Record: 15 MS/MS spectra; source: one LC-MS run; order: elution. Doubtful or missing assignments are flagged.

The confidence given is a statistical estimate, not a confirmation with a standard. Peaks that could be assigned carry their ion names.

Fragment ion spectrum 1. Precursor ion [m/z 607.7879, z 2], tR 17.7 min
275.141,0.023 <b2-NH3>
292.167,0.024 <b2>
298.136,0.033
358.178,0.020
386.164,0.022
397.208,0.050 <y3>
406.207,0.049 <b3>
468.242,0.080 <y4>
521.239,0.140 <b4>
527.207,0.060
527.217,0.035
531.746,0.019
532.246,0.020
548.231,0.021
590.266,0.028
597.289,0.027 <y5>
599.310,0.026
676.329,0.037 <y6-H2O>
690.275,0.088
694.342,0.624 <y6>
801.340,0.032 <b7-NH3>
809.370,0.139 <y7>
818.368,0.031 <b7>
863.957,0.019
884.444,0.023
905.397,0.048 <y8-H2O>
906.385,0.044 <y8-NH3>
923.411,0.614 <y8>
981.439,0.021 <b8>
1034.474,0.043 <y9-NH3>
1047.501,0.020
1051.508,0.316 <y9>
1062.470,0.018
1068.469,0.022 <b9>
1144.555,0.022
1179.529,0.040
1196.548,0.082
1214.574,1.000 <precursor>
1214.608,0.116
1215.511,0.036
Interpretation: YKNDPEAYSK, very strong, 99%

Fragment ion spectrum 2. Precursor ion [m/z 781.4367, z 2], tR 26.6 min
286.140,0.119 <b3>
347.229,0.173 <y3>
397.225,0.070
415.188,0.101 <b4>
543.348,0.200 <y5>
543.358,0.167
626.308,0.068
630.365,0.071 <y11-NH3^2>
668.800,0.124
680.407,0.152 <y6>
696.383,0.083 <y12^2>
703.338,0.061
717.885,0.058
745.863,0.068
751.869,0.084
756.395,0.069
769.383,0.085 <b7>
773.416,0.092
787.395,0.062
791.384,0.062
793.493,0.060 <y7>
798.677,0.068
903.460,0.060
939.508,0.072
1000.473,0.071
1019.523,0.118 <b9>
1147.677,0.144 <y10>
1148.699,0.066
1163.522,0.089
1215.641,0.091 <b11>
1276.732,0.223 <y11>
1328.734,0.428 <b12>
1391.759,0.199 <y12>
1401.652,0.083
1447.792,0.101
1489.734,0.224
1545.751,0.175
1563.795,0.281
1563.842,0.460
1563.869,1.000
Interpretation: IGDEPEKLHPVLSK, very strong, 99%

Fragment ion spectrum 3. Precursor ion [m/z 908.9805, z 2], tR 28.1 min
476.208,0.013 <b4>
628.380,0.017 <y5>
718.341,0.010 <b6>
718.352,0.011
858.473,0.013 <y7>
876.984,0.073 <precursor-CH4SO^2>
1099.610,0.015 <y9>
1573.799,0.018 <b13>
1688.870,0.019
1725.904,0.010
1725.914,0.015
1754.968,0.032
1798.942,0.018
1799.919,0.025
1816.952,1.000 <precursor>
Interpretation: M[Oxidation]KAELEQLETVERPK, strong, 90%

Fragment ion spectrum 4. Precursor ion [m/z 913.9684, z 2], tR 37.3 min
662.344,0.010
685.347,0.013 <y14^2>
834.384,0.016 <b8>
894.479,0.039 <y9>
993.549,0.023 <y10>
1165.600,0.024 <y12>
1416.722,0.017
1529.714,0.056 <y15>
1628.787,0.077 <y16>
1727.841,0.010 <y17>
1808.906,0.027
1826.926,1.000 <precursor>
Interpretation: VVVC[Carbamidomethyl]GFGDVGKGTAASFR, strong, 90%

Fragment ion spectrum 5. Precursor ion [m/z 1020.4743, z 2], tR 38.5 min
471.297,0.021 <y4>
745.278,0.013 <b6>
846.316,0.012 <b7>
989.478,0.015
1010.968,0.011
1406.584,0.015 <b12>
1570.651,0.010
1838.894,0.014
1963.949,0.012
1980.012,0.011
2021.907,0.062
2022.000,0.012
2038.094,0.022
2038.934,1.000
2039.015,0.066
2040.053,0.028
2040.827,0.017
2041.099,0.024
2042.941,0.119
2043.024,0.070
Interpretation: NFEGC[Carbamidomethyl]HTDFALNYPQVK, strong, 90%

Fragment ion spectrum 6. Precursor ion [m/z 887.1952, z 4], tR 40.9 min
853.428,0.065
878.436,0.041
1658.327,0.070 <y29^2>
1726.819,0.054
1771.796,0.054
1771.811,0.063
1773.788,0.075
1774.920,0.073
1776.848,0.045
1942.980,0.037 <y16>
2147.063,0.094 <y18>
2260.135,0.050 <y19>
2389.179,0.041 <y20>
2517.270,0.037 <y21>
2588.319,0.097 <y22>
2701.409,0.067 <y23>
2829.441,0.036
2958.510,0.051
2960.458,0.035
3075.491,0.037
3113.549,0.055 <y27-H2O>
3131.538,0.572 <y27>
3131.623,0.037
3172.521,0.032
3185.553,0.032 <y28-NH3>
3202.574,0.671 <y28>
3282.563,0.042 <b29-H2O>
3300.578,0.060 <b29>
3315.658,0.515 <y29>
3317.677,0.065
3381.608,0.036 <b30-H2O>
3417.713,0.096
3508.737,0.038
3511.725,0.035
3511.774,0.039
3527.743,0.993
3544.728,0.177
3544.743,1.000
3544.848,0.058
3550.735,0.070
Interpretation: ETLAGDEELAKELGFSKEEVEHLHHNEVEVK, strong, 90%

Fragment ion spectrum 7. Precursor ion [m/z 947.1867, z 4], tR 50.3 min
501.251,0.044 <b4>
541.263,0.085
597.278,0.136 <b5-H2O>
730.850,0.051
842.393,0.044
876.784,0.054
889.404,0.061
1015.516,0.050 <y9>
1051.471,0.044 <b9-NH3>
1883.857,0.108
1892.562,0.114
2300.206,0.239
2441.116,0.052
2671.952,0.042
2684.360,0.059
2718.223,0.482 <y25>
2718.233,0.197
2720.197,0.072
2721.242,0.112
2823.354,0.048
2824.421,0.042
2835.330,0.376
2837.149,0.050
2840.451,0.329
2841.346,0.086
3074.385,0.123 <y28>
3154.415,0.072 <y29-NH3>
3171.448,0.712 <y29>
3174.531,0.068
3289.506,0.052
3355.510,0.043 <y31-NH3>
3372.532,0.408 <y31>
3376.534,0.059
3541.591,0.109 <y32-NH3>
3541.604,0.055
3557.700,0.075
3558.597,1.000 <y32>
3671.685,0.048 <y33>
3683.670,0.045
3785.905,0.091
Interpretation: NIWSNPNEIPNNGKDDDGNGYIDDIHGWNFIGGK, weak, 60%

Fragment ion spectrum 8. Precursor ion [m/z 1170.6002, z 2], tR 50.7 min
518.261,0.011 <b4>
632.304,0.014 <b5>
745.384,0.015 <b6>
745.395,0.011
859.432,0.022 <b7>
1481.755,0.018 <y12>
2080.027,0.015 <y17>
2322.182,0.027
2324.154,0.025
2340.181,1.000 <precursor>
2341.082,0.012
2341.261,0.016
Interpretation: FIQENINPTIEFDEFKDIK, strong, 90%

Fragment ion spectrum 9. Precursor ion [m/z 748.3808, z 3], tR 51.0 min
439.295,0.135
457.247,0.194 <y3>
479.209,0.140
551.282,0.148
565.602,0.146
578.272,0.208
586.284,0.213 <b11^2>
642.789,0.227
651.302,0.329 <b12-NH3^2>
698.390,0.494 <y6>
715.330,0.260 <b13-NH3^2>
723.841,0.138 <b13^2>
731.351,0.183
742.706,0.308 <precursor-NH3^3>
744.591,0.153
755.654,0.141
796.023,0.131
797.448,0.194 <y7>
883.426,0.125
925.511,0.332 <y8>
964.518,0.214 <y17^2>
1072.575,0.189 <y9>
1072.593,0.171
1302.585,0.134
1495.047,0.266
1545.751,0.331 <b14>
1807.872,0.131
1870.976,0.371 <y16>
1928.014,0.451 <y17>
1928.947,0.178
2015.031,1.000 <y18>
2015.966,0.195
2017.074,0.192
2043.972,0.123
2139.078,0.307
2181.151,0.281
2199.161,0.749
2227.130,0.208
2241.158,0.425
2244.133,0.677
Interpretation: NNSGDSVRNNLFQVGLAYKF, strong, 90%

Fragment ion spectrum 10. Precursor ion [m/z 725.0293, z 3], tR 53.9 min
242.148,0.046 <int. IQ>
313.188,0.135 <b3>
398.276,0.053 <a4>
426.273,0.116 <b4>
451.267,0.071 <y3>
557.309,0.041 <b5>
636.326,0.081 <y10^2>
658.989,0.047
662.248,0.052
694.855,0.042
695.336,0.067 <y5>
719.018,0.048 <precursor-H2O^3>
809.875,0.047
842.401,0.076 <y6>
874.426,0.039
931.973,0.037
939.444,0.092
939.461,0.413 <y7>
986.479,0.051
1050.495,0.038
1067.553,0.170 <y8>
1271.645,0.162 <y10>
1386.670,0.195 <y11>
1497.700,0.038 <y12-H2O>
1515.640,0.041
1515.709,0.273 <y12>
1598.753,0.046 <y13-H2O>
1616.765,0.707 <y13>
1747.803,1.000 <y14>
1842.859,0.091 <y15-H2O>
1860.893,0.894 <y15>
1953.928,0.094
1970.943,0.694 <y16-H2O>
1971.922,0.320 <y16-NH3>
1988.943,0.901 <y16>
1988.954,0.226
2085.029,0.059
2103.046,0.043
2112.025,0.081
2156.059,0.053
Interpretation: AIQLMTEDGFKPFEDYIR, very strong, 99%

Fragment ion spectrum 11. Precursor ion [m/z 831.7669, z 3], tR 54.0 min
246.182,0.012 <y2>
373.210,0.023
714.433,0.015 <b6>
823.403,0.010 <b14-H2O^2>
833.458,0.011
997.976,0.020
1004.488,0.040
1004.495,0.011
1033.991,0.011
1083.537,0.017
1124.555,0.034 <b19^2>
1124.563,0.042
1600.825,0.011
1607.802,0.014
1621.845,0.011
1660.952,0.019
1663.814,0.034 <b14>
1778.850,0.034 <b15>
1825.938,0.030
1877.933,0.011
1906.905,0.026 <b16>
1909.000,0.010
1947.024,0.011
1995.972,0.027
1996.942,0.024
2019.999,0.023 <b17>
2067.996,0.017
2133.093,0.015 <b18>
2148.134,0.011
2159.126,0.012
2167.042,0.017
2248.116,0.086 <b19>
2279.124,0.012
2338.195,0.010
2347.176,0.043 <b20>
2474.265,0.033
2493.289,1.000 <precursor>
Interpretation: RYPAIIFEMEREAGDQILDVK, strong, 90%

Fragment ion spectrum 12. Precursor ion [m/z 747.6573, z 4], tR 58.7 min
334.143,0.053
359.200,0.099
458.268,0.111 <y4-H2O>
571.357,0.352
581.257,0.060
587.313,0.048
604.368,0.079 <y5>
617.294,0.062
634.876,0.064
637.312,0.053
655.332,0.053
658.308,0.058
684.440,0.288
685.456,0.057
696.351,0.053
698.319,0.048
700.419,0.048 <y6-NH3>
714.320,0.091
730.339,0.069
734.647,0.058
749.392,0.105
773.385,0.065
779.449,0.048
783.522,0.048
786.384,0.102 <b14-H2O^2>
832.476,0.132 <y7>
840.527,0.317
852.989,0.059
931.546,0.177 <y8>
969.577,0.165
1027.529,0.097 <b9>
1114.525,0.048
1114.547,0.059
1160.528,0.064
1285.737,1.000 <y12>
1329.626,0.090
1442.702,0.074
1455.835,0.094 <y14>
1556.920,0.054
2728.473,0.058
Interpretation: FLSQPFHVAEQFTGIPGSLVDIKDTIK, strong, 90%

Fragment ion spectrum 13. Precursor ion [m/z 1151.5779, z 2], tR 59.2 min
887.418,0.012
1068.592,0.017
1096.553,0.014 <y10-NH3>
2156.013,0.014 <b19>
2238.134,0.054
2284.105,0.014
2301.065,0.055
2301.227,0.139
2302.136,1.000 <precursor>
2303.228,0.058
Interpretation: M[Oxidation]EELDLILESVKHDMDAAVK, very weak, 30% or MEELDLILESVKHDM[Oxidation]DAAVK, very weak, 30%

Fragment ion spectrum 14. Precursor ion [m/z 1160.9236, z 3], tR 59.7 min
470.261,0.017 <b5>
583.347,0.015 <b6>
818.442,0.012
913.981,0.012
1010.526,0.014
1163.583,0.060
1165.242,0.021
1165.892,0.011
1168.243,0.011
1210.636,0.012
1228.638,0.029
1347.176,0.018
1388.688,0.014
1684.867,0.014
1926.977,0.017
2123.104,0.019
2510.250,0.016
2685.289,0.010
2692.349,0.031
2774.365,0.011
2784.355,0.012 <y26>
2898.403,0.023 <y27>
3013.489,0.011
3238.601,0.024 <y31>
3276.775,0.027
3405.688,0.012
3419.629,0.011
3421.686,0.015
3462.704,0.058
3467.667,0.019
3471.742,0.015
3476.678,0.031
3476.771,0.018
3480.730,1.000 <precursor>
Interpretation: IEAGVINTGDPVDIVGM[Oxidation]GDEKLTSTITGVEMFR, very weak, 30% or IEAGVINTGDPVDIVGMGDEKLTSTITGVEM[Oxidation]FR, very weak, 25%

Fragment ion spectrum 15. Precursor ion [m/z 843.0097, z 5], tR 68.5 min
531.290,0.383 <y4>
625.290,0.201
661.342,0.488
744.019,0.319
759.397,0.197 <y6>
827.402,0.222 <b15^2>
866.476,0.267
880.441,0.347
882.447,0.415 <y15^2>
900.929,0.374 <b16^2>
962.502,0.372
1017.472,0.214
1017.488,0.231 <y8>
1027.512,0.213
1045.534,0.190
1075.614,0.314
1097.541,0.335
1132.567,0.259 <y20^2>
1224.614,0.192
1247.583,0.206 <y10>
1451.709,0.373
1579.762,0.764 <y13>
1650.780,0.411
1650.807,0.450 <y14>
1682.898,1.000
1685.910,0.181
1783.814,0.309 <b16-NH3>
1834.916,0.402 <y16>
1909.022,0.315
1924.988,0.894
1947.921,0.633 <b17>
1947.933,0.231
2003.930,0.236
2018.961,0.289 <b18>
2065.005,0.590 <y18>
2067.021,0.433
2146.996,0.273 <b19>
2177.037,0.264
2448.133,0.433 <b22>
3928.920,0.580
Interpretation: SC[Carbamidomethyl]NAVSDHQDKLLANFFAQTEALAFGKTEEEVENELR, strong, 90%

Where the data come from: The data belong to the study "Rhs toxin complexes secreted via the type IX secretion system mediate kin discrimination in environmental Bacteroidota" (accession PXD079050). The sample derives from Chryseobacterium nematophagum. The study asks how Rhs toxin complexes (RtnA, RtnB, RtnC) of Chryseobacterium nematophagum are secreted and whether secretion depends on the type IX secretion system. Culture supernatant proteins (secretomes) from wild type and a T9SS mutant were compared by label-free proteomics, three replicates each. Sample conditions: material: culture supernatant (secreted proteins); time: overnight culture; extract: TCA precipitation. Protease: trypsin. Data acquired on timsTOF HT.